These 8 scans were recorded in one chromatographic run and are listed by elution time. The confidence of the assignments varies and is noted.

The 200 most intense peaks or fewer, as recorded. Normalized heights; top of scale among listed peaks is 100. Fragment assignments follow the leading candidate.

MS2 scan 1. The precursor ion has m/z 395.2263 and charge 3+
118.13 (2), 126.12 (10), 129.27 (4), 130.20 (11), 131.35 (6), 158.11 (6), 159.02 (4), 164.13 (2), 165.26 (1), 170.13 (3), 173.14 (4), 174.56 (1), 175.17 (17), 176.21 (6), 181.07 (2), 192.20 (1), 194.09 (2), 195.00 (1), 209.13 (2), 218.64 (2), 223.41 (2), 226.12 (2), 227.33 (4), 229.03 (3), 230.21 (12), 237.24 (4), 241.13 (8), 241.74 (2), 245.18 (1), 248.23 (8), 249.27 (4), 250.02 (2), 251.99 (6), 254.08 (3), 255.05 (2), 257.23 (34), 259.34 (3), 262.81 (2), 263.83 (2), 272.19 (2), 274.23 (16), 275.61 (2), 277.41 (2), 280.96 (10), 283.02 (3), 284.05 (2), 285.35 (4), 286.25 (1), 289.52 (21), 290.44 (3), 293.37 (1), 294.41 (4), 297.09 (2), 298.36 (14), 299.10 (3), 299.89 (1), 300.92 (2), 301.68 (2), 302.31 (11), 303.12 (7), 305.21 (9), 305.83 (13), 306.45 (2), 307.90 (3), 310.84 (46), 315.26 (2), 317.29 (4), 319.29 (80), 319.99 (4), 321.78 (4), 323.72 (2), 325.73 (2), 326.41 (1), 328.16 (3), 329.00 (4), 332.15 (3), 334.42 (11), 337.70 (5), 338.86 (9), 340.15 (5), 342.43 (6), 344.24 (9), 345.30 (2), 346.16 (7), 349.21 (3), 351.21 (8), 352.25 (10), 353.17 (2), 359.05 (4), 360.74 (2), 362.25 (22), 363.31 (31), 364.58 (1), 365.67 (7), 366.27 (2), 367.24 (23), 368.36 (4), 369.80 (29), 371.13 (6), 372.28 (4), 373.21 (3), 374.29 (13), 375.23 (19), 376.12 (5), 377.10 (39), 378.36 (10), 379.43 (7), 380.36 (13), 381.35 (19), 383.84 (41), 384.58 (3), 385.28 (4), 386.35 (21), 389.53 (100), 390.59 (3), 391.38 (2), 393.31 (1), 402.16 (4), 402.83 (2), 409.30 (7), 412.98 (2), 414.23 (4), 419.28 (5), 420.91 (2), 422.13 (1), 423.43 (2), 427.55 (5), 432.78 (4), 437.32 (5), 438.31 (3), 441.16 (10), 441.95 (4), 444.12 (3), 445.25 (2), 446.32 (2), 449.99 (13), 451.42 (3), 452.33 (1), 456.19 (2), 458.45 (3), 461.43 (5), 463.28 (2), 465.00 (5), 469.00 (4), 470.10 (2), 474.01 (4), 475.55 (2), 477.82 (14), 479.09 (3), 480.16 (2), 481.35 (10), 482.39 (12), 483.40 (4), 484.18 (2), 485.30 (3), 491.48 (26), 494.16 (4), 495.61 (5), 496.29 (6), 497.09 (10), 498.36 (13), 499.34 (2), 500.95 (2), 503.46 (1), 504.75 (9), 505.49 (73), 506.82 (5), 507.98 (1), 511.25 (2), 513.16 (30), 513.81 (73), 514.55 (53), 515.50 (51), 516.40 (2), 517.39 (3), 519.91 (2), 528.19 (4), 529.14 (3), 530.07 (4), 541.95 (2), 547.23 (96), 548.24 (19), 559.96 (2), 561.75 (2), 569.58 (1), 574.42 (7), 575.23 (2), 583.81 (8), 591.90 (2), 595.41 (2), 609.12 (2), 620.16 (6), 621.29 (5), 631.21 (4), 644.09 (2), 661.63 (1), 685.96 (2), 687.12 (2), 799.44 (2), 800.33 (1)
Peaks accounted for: y1+ (175.17), y4+ (547.23), y4++ (274.23), y5++ (352.25), b1+ (367.24), b2+ (481.35), b3++ (319.29), b5++ (441.16), b6++ (505.49), prec-H2O+++ (389.53), b1+ isotope (368.36), y4+ isotope (548.24)
Putative peptide: [TMT6plex]-HNRPFQR (probable, 85%)
Calculated mass: 1182.6573 Da | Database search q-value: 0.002 | Order taken from the database: P4-F5

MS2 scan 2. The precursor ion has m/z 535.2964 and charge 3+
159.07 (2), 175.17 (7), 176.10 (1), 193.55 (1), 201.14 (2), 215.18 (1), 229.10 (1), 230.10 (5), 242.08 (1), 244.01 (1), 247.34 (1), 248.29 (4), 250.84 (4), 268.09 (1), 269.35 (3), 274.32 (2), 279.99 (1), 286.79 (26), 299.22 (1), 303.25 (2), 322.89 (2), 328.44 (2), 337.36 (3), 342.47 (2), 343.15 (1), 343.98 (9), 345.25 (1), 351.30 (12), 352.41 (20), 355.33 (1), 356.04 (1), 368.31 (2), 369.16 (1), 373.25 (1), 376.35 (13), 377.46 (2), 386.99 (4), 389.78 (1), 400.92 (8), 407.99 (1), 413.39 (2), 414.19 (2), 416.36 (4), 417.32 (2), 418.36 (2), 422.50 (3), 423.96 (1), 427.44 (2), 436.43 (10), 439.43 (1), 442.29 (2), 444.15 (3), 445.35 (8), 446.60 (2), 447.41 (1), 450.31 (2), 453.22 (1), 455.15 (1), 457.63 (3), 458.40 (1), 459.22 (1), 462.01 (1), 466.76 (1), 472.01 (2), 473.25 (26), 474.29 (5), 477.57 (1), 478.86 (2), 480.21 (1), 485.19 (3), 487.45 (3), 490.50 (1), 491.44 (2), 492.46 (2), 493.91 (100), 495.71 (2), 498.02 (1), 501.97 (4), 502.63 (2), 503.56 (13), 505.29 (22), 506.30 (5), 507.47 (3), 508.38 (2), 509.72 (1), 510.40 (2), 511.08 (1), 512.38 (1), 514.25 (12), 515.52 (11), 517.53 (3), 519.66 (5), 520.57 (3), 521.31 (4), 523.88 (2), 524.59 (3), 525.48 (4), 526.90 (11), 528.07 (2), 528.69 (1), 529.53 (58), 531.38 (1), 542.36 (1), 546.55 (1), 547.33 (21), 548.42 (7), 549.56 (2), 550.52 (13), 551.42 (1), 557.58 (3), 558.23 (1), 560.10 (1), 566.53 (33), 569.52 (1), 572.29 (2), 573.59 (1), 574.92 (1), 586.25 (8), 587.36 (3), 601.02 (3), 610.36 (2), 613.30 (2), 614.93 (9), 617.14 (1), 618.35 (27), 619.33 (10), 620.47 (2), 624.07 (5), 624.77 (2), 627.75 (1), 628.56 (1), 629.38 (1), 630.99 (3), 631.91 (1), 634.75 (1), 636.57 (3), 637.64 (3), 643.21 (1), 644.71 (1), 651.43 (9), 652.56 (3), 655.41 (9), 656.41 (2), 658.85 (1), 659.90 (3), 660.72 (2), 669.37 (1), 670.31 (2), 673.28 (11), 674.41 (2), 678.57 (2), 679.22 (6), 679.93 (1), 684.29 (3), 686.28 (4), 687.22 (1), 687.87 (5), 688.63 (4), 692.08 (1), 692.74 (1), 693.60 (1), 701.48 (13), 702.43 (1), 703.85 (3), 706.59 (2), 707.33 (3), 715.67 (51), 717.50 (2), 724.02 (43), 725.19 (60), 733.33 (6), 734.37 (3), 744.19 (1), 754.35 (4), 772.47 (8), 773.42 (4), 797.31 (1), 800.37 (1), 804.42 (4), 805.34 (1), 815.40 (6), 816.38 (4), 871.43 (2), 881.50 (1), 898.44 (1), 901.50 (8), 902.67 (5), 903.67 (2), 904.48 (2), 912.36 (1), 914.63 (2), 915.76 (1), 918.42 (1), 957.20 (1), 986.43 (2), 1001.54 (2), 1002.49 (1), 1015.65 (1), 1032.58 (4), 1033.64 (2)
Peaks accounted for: y1+ (175.17), y3+ (450.31), y4+ (547.33), y5++ (352.41), y9++ (566.53), b2+ (473.25), b3+ (586.25), b4+ (673.28), b5+ (772.47), b6+ (901.50), b9++ (651.43), b10++ (715.67), b4-H2O+ (655.41), a2+ (445.35), b1+ or y5-NH3++ (343.98), b2+ isotope (474.29), y4+ isotope (548.42), b3+ isotope (587.36), b4-H2O+ isotope (656.41), b4+ isotope (674.41), b5+ isotope (773.42), b6+ isotope (902.67)
Putative peptide: [TMT6plex]-NEISVERPFQR (secure, 98%)
Calculated mass: 1602.8681 Da | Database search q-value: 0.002 | Order taken from the database: N1-E2

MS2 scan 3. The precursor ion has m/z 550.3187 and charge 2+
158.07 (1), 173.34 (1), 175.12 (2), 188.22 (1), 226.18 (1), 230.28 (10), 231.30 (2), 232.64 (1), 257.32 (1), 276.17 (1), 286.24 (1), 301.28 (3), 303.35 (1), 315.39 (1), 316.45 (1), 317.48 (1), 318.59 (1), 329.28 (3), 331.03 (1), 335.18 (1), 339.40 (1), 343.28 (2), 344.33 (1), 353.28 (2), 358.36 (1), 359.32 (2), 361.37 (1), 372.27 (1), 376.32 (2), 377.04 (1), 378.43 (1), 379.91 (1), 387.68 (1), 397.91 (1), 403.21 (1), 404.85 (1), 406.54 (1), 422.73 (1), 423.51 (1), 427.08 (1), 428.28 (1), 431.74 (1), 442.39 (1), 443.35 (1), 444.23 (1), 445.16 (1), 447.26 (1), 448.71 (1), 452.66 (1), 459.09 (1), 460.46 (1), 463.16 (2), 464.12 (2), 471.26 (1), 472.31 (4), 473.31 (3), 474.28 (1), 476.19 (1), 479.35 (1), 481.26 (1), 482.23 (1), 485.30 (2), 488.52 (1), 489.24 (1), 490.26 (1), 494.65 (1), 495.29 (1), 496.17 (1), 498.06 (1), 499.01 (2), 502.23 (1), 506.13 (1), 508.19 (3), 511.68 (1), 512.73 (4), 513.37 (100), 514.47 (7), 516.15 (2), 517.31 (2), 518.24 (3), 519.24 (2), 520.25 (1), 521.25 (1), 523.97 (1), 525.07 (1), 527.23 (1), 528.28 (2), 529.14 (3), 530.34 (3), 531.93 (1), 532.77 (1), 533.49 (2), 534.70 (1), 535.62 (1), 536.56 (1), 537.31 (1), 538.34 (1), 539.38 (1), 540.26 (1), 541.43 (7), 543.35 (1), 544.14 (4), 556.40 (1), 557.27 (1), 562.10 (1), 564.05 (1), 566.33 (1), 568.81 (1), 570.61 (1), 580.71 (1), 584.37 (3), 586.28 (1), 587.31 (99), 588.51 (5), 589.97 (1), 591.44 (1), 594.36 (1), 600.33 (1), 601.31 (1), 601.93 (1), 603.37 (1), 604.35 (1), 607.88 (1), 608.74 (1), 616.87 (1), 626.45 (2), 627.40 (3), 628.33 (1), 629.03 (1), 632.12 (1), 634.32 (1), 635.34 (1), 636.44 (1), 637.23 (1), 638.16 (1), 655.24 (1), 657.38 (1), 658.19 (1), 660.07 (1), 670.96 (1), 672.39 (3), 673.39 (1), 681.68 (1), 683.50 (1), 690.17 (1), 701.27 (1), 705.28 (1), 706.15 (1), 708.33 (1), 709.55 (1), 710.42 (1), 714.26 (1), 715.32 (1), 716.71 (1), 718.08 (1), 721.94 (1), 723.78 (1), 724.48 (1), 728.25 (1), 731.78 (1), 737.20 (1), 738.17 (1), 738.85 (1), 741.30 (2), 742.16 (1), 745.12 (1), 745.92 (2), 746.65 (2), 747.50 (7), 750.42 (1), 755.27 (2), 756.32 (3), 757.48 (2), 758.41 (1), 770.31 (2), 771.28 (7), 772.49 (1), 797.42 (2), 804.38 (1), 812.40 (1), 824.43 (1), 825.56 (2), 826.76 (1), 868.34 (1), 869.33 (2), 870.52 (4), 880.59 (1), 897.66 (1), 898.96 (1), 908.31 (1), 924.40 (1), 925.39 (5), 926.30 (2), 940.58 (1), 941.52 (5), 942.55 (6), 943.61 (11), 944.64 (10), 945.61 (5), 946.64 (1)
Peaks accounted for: y1+ (175.12), y3+ (329.28), y5+ (513.37), y6+ (626.45), b3+ (587.31), b5+ (771.28), b7+ (925.39), a4+ (672.39), prec-H2O++ (541.43), y5+ isotope (514.47), b3+ isotope (588.51), b7+ isotope (926.30)
Putative peptide: [TMT6plex]-DELLAPGR (outside chance, 20%); [TMT6plex]-EIDPQIR (outside chance, 5%)

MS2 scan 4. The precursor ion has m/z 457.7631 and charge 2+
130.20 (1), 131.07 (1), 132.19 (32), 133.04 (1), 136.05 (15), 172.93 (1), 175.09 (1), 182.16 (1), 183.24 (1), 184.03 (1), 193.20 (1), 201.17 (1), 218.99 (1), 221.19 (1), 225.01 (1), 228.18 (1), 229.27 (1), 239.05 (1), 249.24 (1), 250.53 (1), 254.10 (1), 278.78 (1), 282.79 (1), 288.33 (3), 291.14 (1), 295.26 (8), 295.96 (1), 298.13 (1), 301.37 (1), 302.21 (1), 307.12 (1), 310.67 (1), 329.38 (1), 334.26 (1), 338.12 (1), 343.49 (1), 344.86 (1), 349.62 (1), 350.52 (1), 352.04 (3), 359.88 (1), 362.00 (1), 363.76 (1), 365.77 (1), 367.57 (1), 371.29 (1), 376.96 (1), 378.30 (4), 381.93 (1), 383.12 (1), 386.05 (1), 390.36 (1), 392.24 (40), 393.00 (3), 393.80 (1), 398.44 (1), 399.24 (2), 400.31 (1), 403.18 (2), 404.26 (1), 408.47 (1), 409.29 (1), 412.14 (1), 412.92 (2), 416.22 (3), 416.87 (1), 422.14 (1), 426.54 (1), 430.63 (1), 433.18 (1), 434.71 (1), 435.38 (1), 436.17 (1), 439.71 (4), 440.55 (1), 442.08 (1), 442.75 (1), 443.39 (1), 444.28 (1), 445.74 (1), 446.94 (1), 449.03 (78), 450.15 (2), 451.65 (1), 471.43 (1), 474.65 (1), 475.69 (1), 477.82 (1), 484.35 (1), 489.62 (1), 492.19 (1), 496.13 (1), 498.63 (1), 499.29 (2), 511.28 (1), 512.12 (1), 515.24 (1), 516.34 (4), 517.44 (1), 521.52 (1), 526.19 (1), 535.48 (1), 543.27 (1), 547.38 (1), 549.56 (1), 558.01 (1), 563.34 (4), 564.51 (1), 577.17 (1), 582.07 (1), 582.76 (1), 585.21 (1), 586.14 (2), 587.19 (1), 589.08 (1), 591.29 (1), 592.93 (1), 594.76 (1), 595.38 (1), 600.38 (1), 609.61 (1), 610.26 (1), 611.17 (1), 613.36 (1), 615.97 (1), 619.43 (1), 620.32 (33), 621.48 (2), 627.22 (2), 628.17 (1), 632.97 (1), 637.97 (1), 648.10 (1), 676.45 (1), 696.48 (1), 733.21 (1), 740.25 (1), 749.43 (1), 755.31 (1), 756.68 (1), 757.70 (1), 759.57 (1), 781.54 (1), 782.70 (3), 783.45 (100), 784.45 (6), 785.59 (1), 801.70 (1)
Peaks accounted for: no ion series assigned
Putative peptide: not identified

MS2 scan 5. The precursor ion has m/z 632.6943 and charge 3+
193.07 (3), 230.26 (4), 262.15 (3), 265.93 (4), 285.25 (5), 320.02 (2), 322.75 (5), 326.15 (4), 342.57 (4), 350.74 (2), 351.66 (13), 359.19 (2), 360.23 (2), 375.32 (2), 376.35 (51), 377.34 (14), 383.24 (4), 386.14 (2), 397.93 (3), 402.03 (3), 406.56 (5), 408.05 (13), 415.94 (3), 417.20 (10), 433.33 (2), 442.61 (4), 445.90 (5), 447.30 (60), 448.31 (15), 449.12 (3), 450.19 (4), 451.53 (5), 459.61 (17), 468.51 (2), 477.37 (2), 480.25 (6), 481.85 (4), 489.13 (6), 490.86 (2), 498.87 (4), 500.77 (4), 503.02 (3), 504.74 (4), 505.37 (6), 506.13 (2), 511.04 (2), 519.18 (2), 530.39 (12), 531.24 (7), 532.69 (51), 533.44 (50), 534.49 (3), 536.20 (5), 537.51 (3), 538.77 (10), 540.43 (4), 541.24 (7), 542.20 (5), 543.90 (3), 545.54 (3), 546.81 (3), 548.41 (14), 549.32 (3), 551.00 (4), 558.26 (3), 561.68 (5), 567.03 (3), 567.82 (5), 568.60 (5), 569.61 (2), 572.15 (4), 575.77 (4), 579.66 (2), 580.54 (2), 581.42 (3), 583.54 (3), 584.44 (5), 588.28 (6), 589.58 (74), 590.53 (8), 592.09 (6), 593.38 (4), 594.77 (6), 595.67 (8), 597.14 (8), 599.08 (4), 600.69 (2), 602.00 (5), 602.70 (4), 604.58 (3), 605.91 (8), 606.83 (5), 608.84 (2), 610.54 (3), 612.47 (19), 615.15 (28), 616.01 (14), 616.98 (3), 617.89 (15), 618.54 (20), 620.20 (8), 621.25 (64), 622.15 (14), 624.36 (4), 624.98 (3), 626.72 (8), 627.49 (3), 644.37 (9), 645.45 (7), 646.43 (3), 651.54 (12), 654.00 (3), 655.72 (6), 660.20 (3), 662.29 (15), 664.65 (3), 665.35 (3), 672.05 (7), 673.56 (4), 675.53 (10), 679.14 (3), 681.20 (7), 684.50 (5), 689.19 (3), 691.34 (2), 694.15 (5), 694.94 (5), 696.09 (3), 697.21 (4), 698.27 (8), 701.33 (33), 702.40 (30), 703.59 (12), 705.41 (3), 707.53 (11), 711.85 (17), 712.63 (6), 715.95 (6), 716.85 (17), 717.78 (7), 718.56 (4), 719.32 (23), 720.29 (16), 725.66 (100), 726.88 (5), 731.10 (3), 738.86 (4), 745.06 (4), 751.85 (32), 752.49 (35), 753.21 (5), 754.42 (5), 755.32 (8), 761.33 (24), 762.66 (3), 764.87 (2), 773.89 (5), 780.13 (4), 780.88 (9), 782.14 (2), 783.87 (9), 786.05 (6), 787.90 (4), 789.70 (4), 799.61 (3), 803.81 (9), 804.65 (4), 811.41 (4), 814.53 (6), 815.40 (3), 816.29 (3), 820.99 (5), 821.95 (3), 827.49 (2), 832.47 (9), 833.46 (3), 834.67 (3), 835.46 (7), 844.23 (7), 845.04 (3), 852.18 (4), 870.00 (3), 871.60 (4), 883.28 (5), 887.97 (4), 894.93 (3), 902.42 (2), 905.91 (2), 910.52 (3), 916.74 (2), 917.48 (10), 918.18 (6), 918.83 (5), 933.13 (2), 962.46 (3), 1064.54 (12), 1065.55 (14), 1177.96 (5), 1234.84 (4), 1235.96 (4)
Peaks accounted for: y1+ (376.35), y2+ (447.30), y3+ (548.41), y4+ (662.29), y5+ (719.32), y6+ (832.47), y6++ (417.20), b6+ (917.48), b6++ (459.61), b7+ (1064.54), b7++ (532.69), b8++ (589.58), b9++ (617.89), b11++ (725.66), b12++ (761.33), y3-H2O+ (530.39), b12-H2O++ (751.85), y4-H2O+ or a4+ (644.37), prec-H2O+++ (626.72), y1+ isotope (377.34), y2+ isotope (448.31), y3+ isotope (549.32), y6+ isotope (833.46)
Putative peptide: [TMT6plex]-SIEIMNFLGNTAK[TMT6plex] (secure, 99%)
Calculated mass: 1895.0592 Da | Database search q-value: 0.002 | Order taken from the database: S1-N6

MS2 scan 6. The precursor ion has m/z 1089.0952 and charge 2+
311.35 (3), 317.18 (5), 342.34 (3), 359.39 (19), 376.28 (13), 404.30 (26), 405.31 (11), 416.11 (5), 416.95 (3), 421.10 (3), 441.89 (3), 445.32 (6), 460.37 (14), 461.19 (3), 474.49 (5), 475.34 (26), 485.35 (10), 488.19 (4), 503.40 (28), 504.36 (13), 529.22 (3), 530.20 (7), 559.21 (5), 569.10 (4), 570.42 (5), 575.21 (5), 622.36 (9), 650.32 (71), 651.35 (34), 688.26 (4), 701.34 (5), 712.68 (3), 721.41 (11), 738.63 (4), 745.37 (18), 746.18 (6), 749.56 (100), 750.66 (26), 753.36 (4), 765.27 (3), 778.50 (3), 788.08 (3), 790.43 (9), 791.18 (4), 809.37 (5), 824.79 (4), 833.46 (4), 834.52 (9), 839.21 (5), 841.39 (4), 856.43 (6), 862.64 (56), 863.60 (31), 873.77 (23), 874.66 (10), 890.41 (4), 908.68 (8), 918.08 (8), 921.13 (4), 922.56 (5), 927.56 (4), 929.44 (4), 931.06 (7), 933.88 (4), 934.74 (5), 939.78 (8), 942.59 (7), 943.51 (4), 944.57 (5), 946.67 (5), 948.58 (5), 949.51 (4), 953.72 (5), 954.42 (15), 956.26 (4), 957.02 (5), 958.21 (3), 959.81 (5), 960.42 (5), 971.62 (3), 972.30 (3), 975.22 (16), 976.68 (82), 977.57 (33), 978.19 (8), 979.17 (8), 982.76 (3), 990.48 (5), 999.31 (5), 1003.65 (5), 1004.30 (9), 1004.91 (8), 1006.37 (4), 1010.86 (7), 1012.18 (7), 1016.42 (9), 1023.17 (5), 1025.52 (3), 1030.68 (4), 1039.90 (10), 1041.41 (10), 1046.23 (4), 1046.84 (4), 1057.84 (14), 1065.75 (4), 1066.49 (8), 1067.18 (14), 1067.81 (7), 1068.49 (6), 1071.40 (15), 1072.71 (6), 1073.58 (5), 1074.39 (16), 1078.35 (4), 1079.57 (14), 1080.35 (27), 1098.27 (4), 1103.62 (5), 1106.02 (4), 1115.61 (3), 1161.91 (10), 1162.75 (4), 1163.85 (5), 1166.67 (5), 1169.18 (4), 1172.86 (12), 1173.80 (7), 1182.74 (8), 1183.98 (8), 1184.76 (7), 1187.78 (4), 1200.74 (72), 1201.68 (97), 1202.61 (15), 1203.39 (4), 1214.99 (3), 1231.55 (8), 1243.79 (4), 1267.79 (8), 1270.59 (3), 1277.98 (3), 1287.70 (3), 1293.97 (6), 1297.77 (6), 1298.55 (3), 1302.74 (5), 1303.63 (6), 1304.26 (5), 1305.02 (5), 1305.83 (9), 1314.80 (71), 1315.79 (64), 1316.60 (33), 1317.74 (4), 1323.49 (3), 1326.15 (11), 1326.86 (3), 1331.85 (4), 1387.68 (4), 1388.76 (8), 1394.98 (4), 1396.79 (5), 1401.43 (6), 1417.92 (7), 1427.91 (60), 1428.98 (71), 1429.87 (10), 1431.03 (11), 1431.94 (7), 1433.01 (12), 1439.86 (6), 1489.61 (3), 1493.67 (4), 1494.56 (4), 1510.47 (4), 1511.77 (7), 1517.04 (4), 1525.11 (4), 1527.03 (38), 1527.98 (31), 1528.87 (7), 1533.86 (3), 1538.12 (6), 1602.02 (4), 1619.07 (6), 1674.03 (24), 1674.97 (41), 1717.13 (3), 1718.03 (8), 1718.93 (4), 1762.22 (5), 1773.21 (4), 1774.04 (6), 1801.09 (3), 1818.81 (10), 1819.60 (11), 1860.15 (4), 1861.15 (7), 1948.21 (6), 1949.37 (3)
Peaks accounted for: y3+ (359.39), y4+ (460.37), y6+ (745.37), y9+ (1103.62), y10+ (1200.74), y11+ (1314.80), y12+ (1427.91), y13+ (1527.03), y14+ (1674.03), y16+ (1860.15), b2+ (404.30), b3+ (503.40), b4+ (650.32), b5+ (749.56), b6+ (862.64), b7+ (976.68), b9+ (1172.86), b11+ (1431.94), b13+ (1717.13), y10-H2O+ (1182.74), y11-NH3+ (1297.77), b3-H2O+ (485.35), b14-NH3+ (1801.09), a2+ (376.28), a3+ (475.34), prec-H2O++ (1079.57), y4+ isotope (461.19), b4+ isotope (651.35), y6+ isotope (746.18), b5+ isotope (750.66), b6+ isotope (863.60), b7+ isotope (977.57), b9+ isotope (1173.80), y11+ isotope (1315.79), y13+ isotope (1527.98)
Putative peptide: [TMT6plex]-SSVFVINPVMQWVTPSR selected as M+1 (probable, 90%)
Calculated mass: 2175.1713 Da | Order taken from the database: M10-Q11, W12-V13, P15-R17

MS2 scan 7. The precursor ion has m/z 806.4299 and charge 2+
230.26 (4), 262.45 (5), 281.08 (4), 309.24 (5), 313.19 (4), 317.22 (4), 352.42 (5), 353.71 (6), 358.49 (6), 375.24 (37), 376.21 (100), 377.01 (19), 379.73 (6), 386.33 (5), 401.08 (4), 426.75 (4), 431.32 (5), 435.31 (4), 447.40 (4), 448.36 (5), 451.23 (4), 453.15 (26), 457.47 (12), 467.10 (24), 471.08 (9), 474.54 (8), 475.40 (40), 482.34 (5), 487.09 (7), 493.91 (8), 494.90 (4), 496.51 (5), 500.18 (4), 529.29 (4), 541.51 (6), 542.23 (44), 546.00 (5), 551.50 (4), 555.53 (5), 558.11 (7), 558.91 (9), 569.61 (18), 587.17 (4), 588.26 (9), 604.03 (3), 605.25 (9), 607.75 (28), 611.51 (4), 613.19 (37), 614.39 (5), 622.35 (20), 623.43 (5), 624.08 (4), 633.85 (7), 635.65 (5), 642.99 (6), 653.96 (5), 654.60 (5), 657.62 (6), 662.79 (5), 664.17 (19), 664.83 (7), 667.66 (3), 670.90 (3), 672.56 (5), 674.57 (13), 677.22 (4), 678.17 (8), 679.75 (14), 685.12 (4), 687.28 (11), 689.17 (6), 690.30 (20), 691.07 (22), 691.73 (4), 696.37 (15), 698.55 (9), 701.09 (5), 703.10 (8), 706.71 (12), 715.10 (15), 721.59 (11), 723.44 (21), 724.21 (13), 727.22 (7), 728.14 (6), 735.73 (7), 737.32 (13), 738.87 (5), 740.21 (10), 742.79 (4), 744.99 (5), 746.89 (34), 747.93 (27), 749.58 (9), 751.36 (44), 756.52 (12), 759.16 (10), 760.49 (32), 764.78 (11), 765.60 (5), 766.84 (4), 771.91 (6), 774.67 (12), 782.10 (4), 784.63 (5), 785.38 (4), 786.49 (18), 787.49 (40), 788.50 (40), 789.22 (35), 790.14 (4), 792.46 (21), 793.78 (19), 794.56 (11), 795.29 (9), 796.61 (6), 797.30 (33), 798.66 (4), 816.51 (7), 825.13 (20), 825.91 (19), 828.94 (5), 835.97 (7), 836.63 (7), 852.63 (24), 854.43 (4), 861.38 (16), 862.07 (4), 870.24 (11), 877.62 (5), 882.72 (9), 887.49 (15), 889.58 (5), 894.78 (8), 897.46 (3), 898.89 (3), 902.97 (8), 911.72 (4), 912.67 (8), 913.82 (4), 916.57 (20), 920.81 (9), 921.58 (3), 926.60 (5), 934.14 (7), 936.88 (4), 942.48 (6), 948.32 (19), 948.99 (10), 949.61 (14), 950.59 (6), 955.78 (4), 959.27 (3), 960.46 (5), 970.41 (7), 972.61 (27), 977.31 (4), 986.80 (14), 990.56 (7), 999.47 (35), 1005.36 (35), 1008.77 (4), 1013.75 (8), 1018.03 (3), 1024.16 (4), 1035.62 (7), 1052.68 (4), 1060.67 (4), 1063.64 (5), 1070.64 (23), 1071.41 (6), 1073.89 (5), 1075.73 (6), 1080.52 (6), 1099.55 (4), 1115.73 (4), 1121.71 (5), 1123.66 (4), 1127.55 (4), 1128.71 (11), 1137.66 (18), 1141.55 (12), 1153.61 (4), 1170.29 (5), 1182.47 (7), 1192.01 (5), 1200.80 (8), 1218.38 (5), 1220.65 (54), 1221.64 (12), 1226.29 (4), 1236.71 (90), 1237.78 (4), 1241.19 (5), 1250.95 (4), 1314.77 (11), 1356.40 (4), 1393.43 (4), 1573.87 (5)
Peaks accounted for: no ion series assigned
Putative peptide: not identified

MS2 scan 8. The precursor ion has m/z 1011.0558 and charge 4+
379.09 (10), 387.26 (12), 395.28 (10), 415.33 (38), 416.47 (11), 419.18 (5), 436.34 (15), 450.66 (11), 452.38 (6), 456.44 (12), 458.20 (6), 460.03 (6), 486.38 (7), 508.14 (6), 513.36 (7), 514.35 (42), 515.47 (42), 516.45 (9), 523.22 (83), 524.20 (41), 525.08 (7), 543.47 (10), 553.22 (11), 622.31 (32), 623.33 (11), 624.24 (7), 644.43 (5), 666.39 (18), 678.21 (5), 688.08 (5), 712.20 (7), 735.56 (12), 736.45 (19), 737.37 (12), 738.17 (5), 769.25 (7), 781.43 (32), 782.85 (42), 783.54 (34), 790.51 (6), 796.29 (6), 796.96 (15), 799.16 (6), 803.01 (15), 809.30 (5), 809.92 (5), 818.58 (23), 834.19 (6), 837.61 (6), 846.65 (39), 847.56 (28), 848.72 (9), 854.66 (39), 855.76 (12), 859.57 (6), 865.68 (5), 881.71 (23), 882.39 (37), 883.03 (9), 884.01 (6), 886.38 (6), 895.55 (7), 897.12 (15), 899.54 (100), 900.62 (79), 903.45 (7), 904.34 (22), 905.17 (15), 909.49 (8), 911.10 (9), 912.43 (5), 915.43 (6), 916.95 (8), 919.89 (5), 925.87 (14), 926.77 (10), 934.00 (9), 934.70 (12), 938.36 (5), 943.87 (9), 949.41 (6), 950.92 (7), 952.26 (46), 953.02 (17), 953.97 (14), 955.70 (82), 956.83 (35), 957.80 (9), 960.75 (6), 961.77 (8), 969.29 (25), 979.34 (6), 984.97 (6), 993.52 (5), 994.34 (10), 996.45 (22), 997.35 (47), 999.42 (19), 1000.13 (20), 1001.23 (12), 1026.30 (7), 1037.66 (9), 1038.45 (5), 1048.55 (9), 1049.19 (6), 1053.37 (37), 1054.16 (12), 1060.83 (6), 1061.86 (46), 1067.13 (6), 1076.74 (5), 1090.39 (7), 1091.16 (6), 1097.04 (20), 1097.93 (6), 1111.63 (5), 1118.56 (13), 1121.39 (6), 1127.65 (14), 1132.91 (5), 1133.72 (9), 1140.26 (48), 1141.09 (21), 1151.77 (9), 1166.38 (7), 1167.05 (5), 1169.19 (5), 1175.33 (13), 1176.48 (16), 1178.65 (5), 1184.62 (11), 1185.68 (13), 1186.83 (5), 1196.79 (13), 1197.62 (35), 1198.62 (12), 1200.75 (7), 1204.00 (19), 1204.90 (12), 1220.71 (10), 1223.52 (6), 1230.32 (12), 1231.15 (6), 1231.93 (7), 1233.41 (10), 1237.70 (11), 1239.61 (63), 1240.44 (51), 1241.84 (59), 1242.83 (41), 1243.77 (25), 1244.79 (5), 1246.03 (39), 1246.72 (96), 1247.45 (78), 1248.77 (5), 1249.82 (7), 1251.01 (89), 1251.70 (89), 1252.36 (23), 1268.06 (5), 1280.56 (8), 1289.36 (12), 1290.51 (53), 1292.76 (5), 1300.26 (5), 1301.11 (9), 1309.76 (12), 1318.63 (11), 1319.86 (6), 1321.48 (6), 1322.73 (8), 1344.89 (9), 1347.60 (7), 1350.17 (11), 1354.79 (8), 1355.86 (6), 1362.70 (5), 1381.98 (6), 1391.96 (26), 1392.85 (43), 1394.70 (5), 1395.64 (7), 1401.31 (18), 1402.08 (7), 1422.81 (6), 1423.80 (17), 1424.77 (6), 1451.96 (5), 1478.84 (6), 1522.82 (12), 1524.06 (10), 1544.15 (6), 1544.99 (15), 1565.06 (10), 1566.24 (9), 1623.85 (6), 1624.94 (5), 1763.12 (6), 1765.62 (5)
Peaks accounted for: no ion series assigned
Putative peptide: no reliable match

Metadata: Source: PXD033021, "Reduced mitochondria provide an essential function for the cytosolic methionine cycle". Sample source (organism): Paratrimastix pyriformis. Conditions of this sample: material: cells; tmt channels: differential centrifugation subcellular fractions (LOPIT). Protease: trypsin. Run on Orbitrap Fusion, fragmented with CID. MS2 resolution: low (0.5 m/z tolerance).